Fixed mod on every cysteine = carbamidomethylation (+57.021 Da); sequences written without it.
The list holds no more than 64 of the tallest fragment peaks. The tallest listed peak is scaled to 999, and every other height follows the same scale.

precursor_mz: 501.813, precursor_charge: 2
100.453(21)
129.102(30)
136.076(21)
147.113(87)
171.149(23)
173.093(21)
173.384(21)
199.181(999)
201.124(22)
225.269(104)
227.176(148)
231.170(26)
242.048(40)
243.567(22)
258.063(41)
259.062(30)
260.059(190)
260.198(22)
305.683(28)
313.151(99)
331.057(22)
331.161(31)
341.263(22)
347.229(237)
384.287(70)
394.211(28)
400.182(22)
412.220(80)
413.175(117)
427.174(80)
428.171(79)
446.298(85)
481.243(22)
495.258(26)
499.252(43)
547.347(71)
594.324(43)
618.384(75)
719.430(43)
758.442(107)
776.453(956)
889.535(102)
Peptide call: LIGTATVSLK
Assignment confidence: high
Modifications: none; Formula: C45H83N11O14; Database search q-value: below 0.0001; Species: Mus musculus; Observed mass: 1001.611 Da
Fragment ions:
100.453(21) <?>
129.102(30) <y1-H2O>
136.076(21) <?>
147.113(87) <y1>
171.149(23) <?>
173.093(21) <internal TA>
173.384(21) <?>
199.181(999) <a2>
201.124(22) <internal TV>
225.269(104) <?>
227.176(148) <b2>
231.170(26) <?>
242.048(40) <?>
243.567(22) <?>
258.063(41) <?>
259.062(30) <?>
260.059(190) <?>
260.198(22) <y2>
305.683(28) <?>
313.151(99) <?>
331.057(22) <?>
331.161(31) <internal GTAT>
341.263(22) <?>
347.229(237) <y3>
384.287(70) <?>
394.211(28) <?>
400.182(22) <?>
412.220(80) <?>
413.175(117) <?>
427.174(80) <?>
428.171(79) <?>
446.298(85) <y4>
481.243(22) <?>
495.258(26) <?>
499.252(43) <?>
547.347(71) <y5>
594.324(43) <?>
618.384(75) <y6>
719.430(43) <y7>
758.442(107) <y8-H2O>
776.453(956) <y8>
889.535(102) <y9>

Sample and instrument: The sample was obtained from Mus musculus. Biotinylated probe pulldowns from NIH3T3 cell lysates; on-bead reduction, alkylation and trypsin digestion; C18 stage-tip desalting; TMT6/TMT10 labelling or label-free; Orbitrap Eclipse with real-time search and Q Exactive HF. Conditions of this sample: strain: NIH3T3; material: cell lysate; extract: biotinylated 20(S)-hydroxycholesterol probe pulldown. Proteins were subjected to digestion with trypsin. MS/MS fragmentation: HCD.